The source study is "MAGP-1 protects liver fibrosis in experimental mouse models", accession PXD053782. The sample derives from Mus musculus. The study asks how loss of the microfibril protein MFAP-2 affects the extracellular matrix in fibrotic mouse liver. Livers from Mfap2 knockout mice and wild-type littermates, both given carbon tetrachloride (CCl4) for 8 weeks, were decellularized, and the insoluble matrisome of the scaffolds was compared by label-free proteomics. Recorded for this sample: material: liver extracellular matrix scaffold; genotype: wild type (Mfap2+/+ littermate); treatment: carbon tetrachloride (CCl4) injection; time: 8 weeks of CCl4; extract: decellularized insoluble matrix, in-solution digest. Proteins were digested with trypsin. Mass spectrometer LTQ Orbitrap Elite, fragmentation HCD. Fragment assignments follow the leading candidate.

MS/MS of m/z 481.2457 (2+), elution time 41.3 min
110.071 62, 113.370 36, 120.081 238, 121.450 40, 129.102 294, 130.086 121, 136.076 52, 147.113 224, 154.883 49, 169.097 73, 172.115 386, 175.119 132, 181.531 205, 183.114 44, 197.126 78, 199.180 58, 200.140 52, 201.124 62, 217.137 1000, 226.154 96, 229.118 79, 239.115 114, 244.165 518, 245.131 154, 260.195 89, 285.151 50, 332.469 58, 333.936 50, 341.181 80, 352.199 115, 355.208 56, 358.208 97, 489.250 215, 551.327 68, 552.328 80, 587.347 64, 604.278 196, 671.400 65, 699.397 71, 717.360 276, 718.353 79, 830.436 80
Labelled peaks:
129.102: y1-H2O
130.086: y1-NH3
147.113: y1
201.124: internal-LD-CO
217.137: a2
226.154: y2-H2O
229.118: internal-LD
244.165: y2
245.131: b2
341.181: y3-NH3
358.208: y3
489.250: y4
604.278: b5
717.360: y6
830.436: y7
Rank 1: MLLDMNPK (prob. 99%)
Theoretical neutral mass: 960.4773 Da
Precursor error: -0.4 ppm
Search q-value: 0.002
Protein's organism: Mus musculus